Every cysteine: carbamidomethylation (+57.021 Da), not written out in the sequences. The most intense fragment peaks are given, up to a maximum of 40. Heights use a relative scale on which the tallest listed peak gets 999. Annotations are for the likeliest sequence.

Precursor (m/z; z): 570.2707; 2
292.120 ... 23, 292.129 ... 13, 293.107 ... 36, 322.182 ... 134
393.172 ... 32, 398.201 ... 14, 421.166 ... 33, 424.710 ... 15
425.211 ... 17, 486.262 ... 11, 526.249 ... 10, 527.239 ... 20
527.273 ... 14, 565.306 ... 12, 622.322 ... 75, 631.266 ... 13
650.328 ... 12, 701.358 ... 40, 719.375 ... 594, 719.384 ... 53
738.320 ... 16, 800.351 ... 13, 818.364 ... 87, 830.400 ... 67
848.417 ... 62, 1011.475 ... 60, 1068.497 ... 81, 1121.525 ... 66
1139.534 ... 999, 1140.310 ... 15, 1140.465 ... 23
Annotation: 1139.534 -> p, 322.182 -> y2, 818.364 -> b8, 1068.497 -> y9, 622.322 -> y5, 830.400 -> y7-H2O, 848.417 -> y7, 1011.475 -> y8, 719.384 -> y6, 701.358 -> y6-H2O, 421.166 -> b4, 393.172 -> a4, 424.710 -> y7 2+, 398.201 -> int. PGKD, 292.129 -> b3, 800.351 -> b8-H2O, 565.306 -> y4
Best match: AGYEPGKDFR [99%]
Modifications: none
Elemental formula: C51H74N14O16
Calculated mass: 1138.5407 Da
Precursor mass error: -12.2 ppm
Bond coverage: 7 of 9
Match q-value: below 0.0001

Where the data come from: Cleaved with trypsin.